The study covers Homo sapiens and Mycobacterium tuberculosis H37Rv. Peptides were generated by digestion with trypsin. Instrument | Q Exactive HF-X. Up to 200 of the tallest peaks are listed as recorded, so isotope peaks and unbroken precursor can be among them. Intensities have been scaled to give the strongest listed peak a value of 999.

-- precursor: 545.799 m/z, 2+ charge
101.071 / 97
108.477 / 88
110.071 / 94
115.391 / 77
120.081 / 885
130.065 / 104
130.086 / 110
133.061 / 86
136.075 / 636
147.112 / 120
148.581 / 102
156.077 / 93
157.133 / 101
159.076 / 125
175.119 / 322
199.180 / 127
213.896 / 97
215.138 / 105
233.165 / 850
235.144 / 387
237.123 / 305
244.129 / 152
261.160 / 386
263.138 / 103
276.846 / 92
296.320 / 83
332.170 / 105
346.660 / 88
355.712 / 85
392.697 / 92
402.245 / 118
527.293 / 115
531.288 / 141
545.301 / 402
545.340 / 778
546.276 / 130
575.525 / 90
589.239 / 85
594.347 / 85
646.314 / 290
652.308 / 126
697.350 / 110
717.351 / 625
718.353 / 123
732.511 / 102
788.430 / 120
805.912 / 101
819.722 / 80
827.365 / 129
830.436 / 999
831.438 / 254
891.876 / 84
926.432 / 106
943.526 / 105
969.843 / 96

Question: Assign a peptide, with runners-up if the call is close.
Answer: FLLADEINR - 0.99

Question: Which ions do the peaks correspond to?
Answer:
F immonium	120.081
y1	175.119
a2	233.165
b2	261.160
y3	402.245
y4	531.288
y5	646.314
y6	717.351
y6+i	718.353
y7	830.436
y7+i	831.438
y8	943.526

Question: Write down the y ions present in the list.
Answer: y1, y3, y4, y5, y6, y7 and y8.

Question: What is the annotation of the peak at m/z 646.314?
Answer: m/z 646.314 represents y5, namely the last 5 residues (DEINR), charge 1+.